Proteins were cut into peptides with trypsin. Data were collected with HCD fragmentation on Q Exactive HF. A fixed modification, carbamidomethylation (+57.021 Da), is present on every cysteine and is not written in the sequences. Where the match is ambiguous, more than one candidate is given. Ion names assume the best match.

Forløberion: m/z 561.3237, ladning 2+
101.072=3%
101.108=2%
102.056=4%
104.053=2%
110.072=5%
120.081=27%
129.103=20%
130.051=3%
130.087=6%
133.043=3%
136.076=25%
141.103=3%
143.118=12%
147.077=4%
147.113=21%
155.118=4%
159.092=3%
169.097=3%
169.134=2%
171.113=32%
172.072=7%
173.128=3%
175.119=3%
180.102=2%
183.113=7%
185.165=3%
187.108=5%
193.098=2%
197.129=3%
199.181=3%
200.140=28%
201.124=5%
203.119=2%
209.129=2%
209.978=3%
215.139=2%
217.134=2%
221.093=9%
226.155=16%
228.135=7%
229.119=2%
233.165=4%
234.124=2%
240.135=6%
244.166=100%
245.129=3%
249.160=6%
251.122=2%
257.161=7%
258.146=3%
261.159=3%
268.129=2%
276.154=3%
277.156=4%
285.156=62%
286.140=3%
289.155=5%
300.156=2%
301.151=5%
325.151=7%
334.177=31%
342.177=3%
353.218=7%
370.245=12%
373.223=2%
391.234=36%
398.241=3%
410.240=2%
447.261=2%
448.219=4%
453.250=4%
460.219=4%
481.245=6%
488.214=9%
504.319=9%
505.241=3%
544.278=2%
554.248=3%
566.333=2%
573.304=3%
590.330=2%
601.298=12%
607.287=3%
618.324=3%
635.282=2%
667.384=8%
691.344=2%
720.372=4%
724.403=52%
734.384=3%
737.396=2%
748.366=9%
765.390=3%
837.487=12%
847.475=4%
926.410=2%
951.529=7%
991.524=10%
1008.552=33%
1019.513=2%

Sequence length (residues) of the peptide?
Residues: 10.

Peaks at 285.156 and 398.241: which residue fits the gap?
The gap amounts to 113.085; the matching residue is leucine or isoleucine (L/I) at residue mass 113.084.

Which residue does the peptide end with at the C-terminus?
Residue: lysine (K).

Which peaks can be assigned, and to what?
y1 = 147.113, y2 = 244.166, y3 = 391.234, y4 = 504.319, y5 = 667.384, y6 = 724.403, y7 = 837.487, y8 = 951.529, y9 = 1008.552, b2 = 171.113, b3 = 285.156, b4 = 398.241, b6 = 618.324, y1-H2O = 129.103, y1-NH3 = 130.087, y2-H2O = 226.155, y3-H2O = 373.223, y9-NH3 = 991.524, b3-NH3 = 268.129, b6-NH3 = 601.298, a2 = 143.118, a3 = 257.161, a4 = 370.245, a6 = 590.330, GN internal = 172.072, GY-CO internal = 193.098, NI-CO internal = 200.140, FP-CO internal = 217.134, GY internal = 221.093, NI internal = 228.135, LF-CO internal = 233.165, FP internal = 245.129, YL-CO internal = 249.160, LF internal = 261.159, YL internal = 277.156, IGY internal = 334.177, GNIG internal = 342.177, IGYL internal = 447.261, NIGY internal = 448.219, GYLF internal = 481.245, K immonium = 101.108, F immonium = 120.081, Y immonium = 136.076

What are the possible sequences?
1. IGNIGYLFPK 0.99

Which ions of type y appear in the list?
y1, y2, y3, y4, y5, y6, y7, y8 and y9.

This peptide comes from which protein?
Alanine--glyoxylate aminotransferase (LOC116301113, A0A6P8IH56, Actinia tenebrosa), residues 389 to 398.

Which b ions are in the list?
b2, b3, b4 and b6.

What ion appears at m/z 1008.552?
The ion y9 gives the peak at m/z 1008.552; it corresponds to the last 9 residues (GNIGYLFPK), charge 1+.